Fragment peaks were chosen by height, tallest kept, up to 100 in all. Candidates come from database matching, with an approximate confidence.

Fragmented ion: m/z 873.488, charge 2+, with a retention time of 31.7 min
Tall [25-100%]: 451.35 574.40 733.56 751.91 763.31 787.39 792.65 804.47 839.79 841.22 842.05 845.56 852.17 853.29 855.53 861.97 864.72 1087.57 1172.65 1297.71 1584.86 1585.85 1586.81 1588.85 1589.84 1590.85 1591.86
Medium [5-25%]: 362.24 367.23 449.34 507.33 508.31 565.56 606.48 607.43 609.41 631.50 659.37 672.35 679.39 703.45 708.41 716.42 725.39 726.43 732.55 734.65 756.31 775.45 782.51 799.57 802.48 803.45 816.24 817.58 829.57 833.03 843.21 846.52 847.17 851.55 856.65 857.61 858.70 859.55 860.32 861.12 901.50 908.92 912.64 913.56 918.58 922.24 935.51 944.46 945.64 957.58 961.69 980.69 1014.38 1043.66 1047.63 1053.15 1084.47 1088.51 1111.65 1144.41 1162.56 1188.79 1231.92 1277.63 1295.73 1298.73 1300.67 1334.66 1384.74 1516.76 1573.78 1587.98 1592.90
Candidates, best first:
1. [+304.2071]-GSPLGEVVEQGITR [0.99]
PTMs: a TMTpro tag on the N-terminus
Monoisotopic mass: 1744.9644 Da
Intensity explained: 25%
Bonds covered: 9 of 13
Protein: Small ribosomal subunit protein mS29 (DAP3, P51398)
Residues: 219-232
Measured neutral mass: 1744.961 Da
Stretches of unproven order: P3-L4, G11-R14
Identified fragments: 362.24 b1; 449.34 b2; 451.35 y8²⁺; 574.40 y5; 631.50 a4; 659.37 b4; 703.45 y6; 716.42 b5; 802.48 y7; 817.58 a6; 845.56 b6; 846.52 b6 M+1; 864.72 precursor-H2O²⁺; 901.50 y8; 944.46 b7; 945.64 b7 M+1; 1043.66 b8; 1087.57 y10; 1088.51 y10 M+1; 1172.65 b9; 1297.71 y12; 1298.73 y12 M+1; 1300.67 b10; 1384.74 y13

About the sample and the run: Sampled organism(s): Homo sapiens. Recorded for this sample: strain: HEK293T; material: cultured cells; extract: AHA-labelled newly synthesized proteins, streptavidin enrichment. The digestion used trypsin. Tandem mass spectra were obtained on Orbitrap Fusion Lumos by means of CID fragmentation. The fragment scans are low resolution (about ±0.5 m/z).